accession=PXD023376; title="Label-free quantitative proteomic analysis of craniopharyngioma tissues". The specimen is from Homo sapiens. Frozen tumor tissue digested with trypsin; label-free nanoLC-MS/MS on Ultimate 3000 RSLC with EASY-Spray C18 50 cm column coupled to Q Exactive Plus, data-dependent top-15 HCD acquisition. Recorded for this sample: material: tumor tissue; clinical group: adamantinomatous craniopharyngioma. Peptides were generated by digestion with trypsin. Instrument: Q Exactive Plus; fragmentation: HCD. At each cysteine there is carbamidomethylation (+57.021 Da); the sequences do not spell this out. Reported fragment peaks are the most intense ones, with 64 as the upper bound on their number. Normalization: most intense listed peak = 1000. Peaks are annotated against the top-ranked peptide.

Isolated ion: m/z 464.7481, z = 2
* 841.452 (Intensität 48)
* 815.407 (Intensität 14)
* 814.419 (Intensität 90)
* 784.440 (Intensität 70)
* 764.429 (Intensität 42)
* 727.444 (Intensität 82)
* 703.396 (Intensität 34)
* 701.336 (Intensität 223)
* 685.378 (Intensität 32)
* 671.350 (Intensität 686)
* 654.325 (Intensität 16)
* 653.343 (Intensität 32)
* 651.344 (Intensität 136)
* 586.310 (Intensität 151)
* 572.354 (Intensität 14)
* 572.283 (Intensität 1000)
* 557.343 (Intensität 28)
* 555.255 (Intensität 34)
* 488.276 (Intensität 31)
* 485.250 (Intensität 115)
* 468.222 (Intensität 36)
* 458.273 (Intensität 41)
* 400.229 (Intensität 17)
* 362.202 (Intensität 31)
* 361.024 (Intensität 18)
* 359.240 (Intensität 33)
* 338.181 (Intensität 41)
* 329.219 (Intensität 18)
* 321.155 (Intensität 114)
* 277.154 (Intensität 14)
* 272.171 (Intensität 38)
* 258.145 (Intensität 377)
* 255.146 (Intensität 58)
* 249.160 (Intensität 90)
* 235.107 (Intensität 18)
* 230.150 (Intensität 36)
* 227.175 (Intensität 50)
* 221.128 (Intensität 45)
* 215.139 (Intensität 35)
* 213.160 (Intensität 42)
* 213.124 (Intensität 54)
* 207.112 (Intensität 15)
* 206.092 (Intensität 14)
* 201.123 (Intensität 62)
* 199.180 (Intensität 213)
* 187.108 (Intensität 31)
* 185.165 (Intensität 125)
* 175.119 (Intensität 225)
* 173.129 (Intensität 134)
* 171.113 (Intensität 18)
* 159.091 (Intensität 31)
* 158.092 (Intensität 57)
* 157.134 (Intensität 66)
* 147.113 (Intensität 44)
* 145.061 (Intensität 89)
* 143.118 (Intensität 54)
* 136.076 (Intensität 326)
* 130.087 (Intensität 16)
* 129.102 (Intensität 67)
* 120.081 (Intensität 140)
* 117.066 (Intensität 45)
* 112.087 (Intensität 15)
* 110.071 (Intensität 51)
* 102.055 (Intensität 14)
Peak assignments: 175.119 (y(1)+), 338.181 (y(2)+), 485.250 (y(3)+), 572.283 (y(4)+), 671.350 (y(5)+), 784.440 (y(6)+), 841.452 (y(7)+), 145.061 (b(2)+), 258.145 (b(3)+), 158.092 (y(1)-NH3+), 321.155 (y(2)-NH3+), 468.222 (y(3)-NH3+), 555.255 (y(4)-NH3+), 653.343 (y(5)-H2O+), 654.325 (y(5)-NH3+), 117.066 (a(2)+), 230.150 (a(3)+), 143.118 (int(GL-CO)), 171.113 (int(GL)), 185.165 (int(LV-CO)), 187.108 (int(VS)), 207.112 (int(SF-CO)), 213.160 (int(LV)), 235.107 (int(SF)), 112.087 (immonium R-NH3), 120.081 (immonium F), 136.076 (immonium Y)
Proposed sequence: SGLVSFYR - high, 99%
Modified residues: none; Chemical formula: C43H65N11O12; Calculated mass: 927.4814 Da; Precursor mass error: +0.2 ppm; Intensity explained: 64%; Backbone bonds with an ion: 7 of 7; Protein's organism: Homo sapiens; Precursor neutral mass: 927.482 Da; Order not shown by the fragments: none